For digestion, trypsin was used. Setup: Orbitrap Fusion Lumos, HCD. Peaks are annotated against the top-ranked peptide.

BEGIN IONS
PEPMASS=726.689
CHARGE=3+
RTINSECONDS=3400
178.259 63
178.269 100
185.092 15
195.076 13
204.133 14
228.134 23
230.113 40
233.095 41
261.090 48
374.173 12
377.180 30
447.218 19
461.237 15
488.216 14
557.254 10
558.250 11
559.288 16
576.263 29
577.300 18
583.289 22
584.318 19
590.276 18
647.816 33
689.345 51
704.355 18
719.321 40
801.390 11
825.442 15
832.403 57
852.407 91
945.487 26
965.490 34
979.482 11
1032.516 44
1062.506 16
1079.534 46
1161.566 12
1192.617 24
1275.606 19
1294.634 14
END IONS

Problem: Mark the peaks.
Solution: y4 = 461.237; y5 +E = 590.276; y6 +E = 719.321; y7 +L = 832.403; y8 +L = 945.487; y9 +S = 1032.516; y10 +E = 1161.566; y11 +N = 1275.606; y14 2+ +PTQ = 801.390; b2 +TQ = 230.113; b3 +F = 377.180; b5 +LS = 577.300; b5-H2O = 559.288

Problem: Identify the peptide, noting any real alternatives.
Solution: {"TQFLSPTQNESLLEENAEK": "99%"}
Apparently also in the isolation window: EMLNLYIENEGK, charge 2, m/z 726.85; its peaks: y2 = 204.133; b2 = 261.090; b3 = 374.173; y4 = 447.218; b4 = 488.216; y5 = 576.263; y6 = 689.345; y7 = 852.407; y8 = 965.490; y9 = 1079.534; y10 = 1192.617